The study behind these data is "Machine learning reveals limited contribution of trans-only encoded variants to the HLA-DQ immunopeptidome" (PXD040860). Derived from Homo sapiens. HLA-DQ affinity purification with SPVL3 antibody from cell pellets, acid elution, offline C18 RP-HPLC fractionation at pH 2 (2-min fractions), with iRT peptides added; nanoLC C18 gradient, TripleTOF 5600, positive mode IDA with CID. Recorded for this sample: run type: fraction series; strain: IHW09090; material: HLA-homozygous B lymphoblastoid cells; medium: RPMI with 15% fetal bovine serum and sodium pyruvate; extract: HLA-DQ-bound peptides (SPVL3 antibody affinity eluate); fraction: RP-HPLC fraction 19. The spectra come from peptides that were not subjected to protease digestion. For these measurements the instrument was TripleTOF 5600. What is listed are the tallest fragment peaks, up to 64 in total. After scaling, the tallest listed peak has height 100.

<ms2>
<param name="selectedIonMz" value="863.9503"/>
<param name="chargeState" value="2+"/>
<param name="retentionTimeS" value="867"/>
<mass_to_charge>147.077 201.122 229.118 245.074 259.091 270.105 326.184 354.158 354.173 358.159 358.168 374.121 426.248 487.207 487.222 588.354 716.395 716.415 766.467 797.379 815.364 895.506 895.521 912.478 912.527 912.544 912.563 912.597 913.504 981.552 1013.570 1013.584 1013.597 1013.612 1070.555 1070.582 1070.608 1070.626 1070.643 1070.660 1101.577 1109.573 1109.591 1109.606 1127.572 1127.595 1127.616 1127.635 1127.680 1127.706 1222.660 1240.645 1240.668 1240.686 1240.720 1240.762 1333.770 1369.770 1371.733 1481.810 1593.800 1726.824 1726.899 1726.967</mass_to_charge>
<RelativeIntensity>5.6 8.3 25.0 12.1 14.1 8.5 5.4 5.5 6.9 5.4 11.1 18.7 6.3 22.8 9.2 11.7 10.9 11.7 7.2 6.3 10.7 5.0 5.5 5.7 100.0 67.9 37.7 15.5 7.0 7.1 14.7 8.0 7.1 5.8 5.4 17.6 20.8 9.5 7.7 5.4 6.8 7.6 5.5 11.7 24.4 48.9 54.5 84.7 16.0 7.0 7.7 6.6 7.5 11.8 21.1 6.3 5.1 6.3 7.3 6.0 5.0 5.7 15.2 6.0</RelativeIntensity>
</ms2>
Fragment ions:
ion	m/z
y1+	147.077
a2+	201.122
b2+	229.118
b3+	358.159
int(DEE)	374.121
b4+	487.207
y5+	588.354
y6+	716.395
b8-H2O+	797.379
b8+	815.364
y8-NH3+	895.506
y8+	912.527
y9+	1013.570
y10+	1070.608
y11-H2O+	1109.606
y11+	1127.616
y12+	1240.686
y13+	1369.770
prec+	1726.899
Peptide call: LDEELGGTPVQSRVVQ
ID confidence: confident
Alternatives: -
Share of listed intensity explained: 38%
Bond coverage: 10 of 15
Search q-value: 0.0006
Species: Homo sapiens
Residues the ladder does not order: L1-D2, P9-V10, S12-V15